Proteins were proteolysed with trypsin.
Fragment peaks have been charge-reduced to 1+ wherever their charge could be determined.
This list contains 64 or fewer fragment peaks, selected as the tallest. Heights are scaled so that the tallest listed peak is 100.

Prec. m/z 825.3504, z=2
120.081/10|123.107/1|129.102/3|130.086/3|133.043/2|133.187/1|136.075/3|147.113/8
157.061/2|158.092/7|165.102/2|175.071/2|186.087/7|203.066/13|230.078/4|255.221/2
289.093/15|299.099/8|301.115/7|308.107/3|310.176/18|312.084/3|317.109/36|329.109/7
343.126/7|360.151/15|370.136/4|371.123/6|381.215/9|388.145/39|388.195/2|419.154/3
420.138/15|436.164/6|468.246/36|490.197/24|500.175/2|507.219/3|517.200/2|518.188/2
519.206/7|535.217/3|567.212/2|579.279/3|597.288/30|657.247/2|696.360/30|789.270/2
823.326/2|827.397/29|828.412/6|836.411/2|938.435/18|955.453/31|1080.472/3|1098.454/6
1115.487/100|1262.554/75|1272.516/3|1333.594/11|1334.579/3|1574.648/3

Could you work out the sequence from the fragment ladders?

The precursor ion at m/z 825.3504 carries charge 2+, so its neutral mass is 1648.686 Da.

y series, reading in from the C-terminus, initial value water plus a proton (19.018):
y1 147.113: +128.095 = K
y2 310.176: +163.063 = Y
y3 381.215: +71.039 = A
y4 468.246: +87.031 = S
y5 597.288: +129.042 = E
y6 696.360: +99.072 = V
y7 827.397: +131.037 = M
y8 955.453: +128.056 = Q
y9 1115.487: +160.034 = C(+57.02)
y10 1262.554: +147.067 = F
y11 1333.594: +71.040 = A
End of the y ladder to MH+: 316.10 = an unread stretch

b ladder from the N-terminus, baseline proton = 1.007:
b2 203.066: +202.059 = a gap, perhaps A + M, or D + S
b3 317.109: +114.043 = N
b4 388.145: +71.036 = A
b5 535.217: +147.072 = F

Sequence with mass gaps: {202.059}NAFC[Carbamidomethyl]QMVESAYK.

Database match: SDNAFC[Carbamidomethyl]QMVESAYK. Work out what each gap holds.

SD accounts for the 202.059 gap (calc. 202.059).
Total: 1648.686 Da calculated, 1648.686 Da from the precursor.

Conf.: near certain, 99%
Fragment annotation:
120.081 imm. F
129.102 y1-H2O
130.086 y1-NH3
133.043 imm. C(cam)
136.075 imm. Y
147.113 y1
158.092 int(NA-CO)
175.071 a2
186.087 int(NA)
203.066 b2
230.078 int(DN)
299.099 b3-H2O
301.115 int(DNA)
308.107 int(FC[Carbamidomethyl])
310.176 y2
317.109 b3
360.151 a4
370.136 b4-H2O
371.123 b4-NH3
381.215 y3
388.145 b4
420.138 int(C[Carbamidomethyl]QM)
436.164 int(FC[Carbamidomethyl]Q)
468.246 y4
507.219 a5
517.200 b5-H2O
518.188 b5-NH3
519.206 int(C[Carbamidomethyl]QMV)
535.217 b5
579.279 y5-H2O
597.288 y5
696.360 y6
827.397 y7
938.435 y8-NH3
955.453 y8
1098.454 y9-NH3
1115.487 y9
1262.554 y10
1333.594 y11